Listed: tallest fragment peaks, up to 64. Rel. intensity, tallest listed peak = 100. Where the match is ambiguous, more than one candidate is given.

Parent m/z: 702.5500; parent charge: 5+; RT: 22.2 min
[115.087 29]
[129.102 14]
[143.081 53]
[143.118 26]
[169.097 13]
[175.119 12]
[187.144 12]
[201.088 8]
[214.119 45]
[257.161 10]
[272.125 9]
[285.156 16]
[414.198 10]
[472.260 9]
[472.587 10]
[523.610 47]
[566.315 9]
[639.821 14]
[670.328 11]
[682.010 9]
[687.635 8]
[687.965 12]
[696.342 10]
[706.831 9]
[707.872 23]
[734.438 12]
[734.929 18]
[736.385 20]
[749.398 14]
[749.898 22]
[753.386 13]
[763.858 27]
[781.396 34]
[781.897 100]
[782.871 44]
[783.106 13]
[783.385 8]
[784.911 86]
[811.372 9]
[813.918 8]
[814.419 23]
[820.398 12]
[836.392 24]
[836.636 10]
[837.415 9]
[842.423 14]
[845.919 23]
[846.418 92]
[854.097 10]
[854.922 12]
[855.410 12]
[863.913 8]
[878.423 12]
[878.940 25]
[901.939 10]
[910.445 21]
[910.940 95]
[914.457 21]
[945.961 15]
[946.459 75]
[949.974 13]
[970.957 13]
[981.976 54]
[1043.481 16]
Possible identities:
  THDATAMTAAERGVNISVDPGPADSVSARDAAAKR	highly likely
Formula: C143H238N48O53S
Error: +0.3 ppm
Bonds covered: 11 of 34
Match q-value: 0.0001
Observed mass: 3507.714 Da
Annotation: 175.12 -> y1 | 214.12 -> int AAA | 272.13 -> int AAE | 523.61 -> y16³⁺ | 566.32 -> y11²⁺ | 706.83 -> b14²⁺ | 707.87 -> y14²⁺ | 736.39 -> y15²⁺ | 763.86 -> b15²⁺ | 784.91 -> y16²⁺ | 820.40 -> b16²⁺ | 842.42 -> y17²⁺ | 855.41 -> b26³⁺ | 863.91 -> b17²⁺ | 970.96 -> b19²⁺

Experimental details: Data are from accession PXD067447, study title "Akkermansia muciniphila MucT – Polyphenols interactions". Sample species: Akkermansia muciniphila ATCC BAA-835. The sample: strain: MucT (ATCC BAA-835); material: cells; medium: basal medium; treatment: vehicle control; time: 12 h. For digestion, trypsin was used. The fragmentation method was HCD, and the measurements were made on Orbitrap Exploris 480.